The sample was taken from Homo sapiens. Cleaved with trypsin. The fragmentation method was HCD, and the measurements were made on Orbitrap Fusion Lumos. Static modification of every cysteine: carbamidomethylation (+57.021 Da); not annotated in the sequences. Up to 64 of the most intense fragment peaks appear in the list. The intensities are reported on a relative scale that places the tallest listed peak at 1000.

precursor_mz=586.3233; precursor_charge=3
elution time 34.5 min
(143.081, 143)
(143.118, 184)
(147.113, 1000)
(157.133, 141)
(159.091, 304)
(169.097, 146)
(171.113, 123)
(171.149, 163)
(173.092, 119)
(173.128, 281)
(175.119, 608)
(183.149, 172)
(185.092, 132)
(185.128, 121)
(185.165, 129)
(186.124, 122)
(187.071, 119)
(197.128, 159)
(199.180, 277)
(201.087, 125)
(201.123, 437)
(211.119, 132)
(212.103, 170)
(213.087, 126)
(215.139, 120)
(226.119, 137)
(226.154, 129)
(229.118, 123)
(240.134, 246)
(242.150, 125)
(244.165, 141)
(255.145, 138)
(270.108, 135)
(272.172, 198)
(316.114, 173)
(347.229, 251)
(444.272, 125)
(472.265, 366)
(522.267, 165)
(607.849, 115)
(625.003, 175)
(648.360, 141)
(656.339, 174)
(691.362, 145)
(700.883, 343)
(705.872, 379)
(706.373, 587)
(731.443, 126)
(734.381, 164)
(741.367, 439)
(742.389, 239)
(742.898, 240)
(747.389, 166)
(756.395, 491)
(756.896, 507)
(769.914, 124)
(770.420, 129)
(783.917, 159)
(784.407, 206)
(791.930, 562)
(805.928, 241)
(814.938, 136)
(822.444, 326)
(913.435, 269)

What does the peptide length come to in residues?
Peptide length = 15 residues.

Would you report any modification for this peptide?
No, none.

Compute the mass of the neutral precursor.
With 1.00728 as the proton mass, (m/z − 1.00728) × 3 = 1755.948 Da.

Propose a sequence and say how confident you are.
AADRLEQELLRDTVK
Reliability: 0.98

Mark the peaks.
m/z 147.113: y1 +K
m/z 347.229: y3 +TV
m/z 731.443: y6 +LRD
m/z 143.081: b2 +AA
m/z 656.339: b6
m/z 913.435: b8 +QE
m/z 648.360: b11++ +LLR
m/z 705.872: b12++ +D
m/z 756.395: b13++ +T
m/z 805.928: b14++ +V
m/z 255.145: b5-H2O++
m/z 747.389: b13-H2O++
m/z 706.373: b12++ 13C
m/z 756.896: b13++ 13C

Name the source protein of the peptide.
Coiled-coil domain-containing protein 137 (CCDC137, Q6PK04), residues 183 to 197.

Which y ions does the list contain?
y1, y3 and y6.

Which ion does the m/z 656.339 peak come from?
That peak, m/z 656.339, is b6: the first 6 residues (AADRLE), charge 1+.

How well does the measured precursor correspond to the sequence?
m/z (calc) = 586.3232; error = +0.1 ppm.